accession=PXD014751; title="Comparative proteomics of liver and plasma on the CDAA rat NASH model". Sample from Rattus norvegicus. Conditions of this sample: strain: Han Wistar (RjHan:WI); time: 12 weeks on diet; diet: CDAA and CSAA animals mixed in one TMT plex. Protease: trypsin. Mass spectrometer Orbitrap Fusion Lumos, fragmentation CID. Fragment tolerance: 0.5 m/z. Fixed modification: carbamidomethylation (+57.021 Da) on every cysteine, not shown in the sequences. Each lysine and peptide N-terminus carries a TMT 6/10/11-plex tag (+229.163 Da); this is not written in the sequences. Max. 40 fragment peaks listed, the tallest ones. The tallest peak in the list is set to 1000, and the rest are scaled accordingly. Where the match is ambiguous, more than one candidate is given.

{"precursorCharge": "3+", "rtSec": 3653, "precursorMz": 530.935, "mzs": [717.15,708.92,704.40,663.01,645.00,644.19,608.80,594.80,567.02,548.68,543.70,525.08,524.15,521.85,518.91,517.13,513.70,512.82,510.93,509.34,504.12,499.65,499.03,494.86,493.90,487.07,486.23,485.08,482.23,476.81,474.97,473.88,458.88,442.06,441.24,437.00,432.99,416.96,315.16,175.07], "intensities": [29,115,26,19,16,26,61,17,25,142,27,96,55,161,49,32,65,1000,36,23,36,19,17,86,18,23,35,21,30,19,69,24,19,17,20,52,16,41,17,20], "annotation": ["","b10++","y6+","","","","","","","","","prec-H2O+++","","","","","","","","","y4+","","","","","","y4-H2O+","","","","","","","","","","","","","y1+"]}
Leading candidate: ERNEELSEAER
Reliability: high
Modifications: only the fixed ones
Theoretical neutral mass: 1589.7848 Da
Bonds covered: 3 of 10
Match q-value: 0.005
From protein: Cytoglobin (Cygb, Q921A4)